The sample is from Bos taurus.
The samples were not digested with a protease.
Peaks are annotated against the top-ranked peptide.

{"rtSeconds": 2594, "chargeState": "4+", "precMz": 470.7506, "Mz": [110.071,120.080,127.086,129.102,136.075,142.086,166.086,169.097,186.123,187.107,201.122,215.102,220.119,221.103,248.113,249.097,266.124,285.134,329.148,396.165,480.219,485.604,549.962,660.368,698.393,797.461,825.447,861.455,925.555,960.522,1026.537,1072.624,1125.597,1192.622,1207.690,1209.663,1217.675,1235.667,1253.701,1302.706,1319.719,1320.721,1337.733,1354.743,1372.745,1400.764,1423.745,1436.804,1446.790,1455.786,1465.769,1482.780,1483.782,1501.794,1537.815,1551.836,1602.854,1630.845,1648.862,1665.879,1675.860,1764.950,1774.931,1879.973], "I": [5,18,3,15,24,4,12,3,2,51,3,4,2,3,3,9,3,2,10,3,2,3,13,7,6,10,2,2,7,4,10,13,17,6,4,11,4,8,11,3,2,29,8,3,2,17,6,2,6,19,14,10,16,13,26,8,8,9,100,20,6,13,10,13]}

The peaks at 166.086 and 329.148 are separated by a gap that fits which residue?
Here the gap is 163.062, a match for tyrosine (Y) with its residue mass of 163.063.

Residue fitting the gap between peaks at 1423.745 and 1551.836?
The match is lysine (K): gap 128.091, residue mass 128.095.

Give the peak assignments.
166.086 y(1) +F; 329.148 y(2) +Y; 1026.537 y(9); 1125.597 y(10) +V; 1253.701 y(11) +K; 1400.764 y(12) +F; 1537.815 y(13) +H; 1665.879 y(14) +Q; 1764.950 y(15) +V; 215.102 b(2) +DV; 480.219 b(4) +QH; 1423.745 b(13); 1551.836 b(14) +K; 1648.862 y(14)-NH3; 187.107 a(2); 1879.973 prec; 186.123 internal-GK; 266.124 internal-QH; 285.134 internal-HF; 110.071 immonium H; 120.080 immonium F; 136.075 immonium Y

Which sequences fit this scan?
DVQHFKVLRDGAGKYF
Match confidence: firm, 99%
Other contenders: -

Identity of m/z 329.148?
The signal at m/z 329.148 is annotated y(2): the last 2 residues (YF), charge 1+.

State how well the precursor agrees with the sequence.
m/z calculated: 470.7508. Resulting error: -0.4 ppm.

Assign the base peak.
m/z 1648.862 represents y(14)-NH3, namely the last 14 residues (QHFKVLRDGAGKYF), charge 1+ after loss of ammonia.